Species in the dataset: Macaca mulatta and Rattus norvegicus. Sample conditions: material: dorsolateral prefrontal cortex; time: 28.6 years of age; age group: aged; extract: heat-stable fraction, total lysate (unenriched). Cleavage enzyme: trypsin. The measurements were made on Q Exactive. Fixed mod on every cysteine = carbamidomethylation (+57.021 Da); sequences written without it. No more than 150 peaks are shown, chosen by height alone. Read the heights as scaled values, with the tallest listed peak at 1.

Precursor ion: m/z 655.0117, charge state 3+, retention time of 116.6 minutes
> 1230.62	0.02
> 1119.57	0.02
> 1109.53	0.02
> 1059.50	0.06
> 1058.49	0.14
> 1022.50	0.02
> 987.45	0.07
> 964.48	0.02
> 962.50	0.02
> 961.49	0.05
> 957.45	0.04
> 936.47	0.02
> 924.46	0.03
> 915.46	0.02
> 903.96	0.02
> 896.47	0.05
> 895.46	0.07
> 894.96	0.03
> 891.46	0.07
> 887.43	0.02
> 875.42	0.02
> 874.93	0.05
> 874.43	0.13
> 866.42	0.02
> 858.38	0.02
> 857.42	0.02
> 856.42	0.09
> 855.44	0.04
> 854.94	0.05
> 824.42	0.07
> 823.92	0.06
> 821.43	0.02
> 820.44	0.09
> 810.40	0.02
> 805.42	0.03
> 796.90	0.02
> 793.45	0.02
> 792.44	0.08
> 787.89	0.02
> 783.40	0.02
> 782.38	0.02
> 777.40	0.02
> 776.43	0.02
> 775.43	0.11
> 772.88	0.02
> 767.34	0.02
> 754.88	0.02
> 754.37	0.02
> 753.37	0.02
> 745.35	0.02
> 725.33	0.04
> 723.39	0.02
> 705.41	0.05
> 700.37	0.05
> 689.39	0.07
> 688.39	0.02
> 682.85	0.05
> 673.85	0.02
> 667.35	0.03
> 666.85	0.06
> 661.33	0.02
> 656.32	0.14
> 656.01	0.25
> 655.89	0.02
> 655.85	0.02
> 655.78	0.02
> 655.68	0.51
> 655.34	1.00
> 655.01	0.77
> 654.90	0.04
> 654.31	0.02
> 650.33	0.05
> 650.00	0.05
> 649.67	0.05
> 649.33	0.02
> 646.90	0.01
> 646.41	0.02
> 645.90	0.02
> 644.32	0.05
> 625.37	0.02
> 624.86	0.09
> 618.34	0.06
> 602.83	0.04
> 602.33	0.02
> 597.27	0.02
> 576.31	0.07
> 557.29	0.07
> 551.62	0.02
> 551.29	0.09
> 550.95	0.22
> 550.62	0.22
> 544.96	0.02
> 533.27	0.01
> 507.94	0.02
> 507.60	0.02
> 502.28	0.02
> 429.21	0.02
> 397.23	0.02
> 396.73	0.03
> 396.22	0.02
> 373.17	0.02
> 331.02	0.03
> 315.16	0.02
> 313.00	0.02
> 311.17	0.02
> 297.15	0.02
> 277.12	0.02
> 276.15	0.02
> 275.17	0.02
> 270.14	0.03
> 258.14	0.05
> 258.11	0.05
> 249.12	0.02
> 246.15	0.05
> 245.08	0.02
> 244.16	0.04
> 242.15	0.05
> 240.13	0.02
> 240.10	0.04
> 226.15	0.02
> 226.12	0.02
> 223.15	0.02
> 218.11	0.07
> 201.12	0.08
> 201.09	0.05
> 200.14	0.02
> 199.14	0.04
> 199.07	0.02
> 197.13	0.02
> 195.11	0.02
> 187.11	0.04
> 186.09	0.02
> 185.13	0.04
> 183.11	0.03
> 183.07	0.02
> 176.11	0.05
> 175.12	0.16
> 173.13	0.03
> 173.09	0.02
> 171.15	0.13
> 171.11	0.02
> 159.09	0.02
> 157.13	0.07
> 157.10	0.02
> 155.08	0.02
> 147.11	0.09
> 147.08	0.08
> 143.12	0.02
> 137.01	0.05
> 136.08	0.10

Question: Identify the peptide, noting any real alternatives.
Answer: VVDEREQMAISGGFIRR, 0.99

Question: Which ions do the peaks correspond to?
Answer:
a2+: 171.15
y1+: 175.12
b2+: 199.14
int. ISG-H2O: 240.13
int. ISG: 258.14
int. ISGG: 315.16
y7++: 396.73
y7++ iso1: 397.23
y14+++: 550.62
y14+++ iso1: 550.95
y14+++ iso2: 551.29
y14+++ iso3: 551.62
y11++: 618.34
prec-NH3+++: 649.33
prec+++: 655.01
prec+++ iso1: 655.34
prec+++ iso2: 655.68
y12-H2O++: 673.85
y12++: 682.85
y6-NH3+: 688.39
y6+: 705.41
y7-NH3+: 775.43
y7-NH3+ iso1: 776.43
y7+: 792.44
y7+ iso1: 793.45
b7+: 856.42
b7+ iso1: 857.42
y15-NH3++: 874.43
y15-NH3++ iso1: 874.93
y15-NH3++ iso2: 875.42
b16++: 894.96
b8+: 987.45
b9+: 1058.49
b9+ iso1: 1059.50